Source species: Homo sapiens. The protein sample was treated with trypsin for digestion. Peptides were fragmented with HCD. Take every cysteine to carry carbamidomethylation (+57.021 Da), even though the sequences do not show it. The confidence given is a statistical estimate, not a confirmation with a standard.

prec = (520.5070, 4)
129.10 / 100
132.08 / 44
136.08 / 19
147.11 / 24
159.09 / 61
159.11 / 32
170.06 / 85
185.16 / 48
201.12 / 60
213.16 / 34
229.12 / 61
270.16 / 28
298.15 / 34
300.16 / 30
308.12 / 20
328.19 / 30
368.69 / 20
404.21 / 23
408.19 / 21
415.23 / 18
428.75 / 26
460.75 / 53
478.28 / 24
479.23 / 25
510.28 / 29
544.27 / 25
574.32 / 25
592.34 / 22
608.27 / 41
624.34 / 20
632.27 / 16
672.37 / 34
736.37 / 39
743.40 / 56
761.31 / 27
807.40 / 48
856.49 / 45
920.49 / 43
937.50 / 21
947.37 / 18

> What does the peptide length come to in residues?
The peptide is 18 residues long.

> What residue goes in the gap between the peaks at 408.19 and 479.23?
Observed difference: 71.04. Matching residue: alanine (A). Residue mass: 71.04.

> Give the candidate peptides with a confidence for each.
1. WKDSDEADLVLAKEANM[+15.9949]K, confident

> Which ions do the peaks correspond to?
129.10 -> y1-H2O; 147.11 -> y1; 159.09 -> imm W; 298.15 -> b2-NH3; 300.16 -> internal-ADL; 308.12 -> b5-NH3++; 328.19 -> internal-DLV; 368.69 -> y6++; 404.21 -> y7++; 408.19 -> y3; 415.23 -> y4-CH4SO; 428.75 -> y8-CH4SO++; 460.75 -> y8++; 478.28 -> y9-CH4SO++; 479.23 -> y4; 510.28 -> y9++; 544.27 -> y5-CH4SO; 592.34 -> y11-CH4SO++; 608.27 -> y5; 624.34 -> y11++; 632.27 -> b5; 672.37 -> y6-CH4SO; 736.37 -> y6; 743.40 -> y7-CH4SO; 761.31 -> b6; 807.40 -> y7; 856.49 -> y8-CH4SO; 920.49 -> y8; 947.37 -> b8

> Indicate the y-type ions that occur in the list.
y1, y3, y4, y5, y6, y7, y8, y9 and y11.

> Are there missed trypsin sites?
Missed cleavage count: 2; located after K2 and K13.

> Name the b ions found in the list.
b5, b6 and b8.